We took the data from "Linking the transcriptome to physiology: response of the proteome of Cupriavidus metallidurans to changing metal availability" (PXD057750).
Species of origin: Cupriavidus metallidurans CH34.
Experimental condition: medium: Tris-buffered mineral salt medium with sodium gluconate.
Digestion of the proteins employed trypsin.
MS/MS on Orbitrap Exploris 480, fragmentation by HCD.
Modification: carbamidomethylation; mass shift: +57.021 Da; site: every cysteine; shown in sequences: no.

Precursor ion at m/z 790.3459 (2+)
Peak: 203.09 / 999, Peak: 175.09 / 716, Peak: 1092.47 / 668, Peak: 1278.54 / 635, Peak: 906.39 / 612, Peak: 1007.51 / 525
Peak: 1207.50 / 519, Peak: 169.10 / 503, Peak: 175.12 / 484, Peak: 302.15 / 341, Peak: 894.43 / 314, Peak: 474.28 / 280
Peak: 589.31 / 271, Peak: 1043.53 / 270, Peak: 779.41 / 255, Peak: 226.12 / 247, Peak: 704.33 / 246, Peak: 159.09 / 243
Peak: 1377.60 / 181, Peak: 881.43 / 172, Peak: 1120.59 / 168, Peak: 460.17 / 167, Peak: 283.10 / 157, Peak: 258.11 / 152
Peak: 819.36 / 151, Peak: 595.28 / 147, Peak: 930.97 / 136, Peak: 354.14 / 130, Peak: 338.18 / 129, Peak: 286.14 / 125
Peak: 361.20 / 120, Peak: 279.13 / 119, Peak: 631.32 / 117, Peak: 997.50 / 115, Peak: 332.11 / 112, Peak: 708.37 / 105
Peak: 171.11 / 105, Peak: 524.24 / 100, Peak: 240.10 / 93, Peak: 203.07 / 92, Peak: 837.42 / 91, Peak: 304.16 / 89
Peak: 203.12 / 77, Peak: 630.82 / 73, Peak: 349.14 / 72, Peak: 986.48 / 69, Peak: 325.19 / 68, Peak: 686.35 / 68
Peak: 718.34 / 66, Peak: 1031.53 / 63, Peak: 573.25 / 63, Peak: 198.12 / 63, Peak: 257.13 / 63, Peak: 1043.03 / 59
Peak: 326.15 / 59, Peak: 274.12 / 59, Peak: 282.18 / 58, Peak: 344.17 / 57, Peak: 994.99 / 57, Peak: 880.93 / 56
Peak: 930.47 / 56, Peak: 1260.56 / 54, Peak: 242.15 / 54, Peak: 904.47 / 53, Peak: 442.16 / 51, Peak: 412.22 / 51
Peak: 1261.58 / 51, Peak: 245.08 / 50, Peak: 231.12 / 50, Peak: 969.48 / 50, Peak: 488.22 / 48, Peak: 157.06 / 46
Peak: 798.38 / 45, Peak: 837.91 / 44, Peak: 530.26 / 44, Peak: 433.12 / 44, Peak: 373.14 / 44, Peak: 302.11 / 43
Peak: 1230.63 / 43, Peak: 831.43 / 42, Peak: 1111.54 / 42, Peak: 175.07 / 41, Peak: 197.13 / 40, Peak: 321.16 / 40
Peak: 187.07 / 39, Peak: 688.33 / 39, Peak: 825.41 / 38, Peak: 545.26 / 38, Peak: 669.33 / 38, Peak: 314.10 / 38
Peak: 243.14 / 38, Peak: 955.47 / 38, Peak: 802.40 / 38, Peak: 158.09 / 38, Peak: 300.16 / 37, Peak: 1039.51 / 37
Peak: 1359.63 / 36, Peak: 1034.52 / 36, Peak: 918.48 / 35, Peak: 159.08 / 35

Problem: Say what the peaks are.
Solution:
158.09: y1-NH3
159.08: AD-CO internal
159.09: imm W
171.11: VA internal
175.07: SD-CO internal
175.09: a2
175.12: y1
187.07: AD internal
203.07: SD internal
203.09: b2
203.12: MV-CO internal
231.12: MV internal
274.12: WS internal
286.14: VAD internal
302.11: DW internal
302.15: b3
344.17: y2-NH3
361.20: y2
433.12: SDDD internal
474.28: y3
488.22: b5
589.31: y4
704.33: y5
819.36: y6
906.39: y7
1092.47: y8
1207.50: y9
1278.54: y10
1377.60: y11

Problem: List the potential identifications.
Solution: AMVADWSDDDIWR (almost certain, 99%)

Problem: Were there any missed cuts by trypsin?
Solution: None present.